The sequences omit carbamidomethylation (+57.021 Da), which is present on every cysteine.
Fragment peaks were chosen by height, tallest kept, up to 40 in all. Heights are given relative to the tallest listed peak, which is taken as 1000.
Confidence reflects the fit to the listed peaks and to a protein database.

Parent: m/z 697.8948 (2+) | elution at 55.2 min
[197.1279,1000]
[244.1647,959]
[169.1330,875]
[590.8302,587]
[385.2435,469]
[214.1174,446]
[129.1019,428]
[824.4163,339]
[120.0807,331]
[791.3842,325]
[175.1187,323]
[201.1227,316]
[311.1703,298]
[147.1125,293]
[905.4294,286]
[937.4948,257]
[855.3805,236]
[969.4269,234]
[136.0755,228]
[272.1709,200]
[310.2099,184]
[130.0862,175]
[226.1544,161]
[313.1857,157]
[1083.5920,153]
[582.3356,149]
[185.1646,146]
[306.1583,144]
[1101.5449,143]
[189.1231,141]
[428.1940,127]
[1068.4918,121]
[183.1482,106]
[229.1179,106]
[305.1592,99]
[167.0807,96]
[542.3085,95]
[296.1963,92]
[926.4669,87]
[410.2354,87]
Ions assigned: y1-H2O at 129.10, y1-NH3 at 130.09, y1 at 147.11, b2-H2O at 197.13, y2-H2O at 226.15, y2 at 244.16, y11 2+ at 542.31, y12 2+ at 590.83, y11 at 1083.59
Possible sequences: {"LTPPAGISTAEIPK": 0.90}
Calculated mass: 1393.7817 Da
Intensity explained: 35%
Cleavages seen: 4 of 13
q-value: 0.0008
Order taken from the database: L1-T2, P4-I12

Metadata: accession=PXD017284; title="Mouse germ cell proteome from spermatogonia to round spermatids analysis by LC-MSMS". Sampled organism(s): Mus musculus. Sample conditions: material: male germ cells; fraction: fraction 3. The digestion used trypsin. MS/MS on Q Exactive HF, fragmentation by HCD.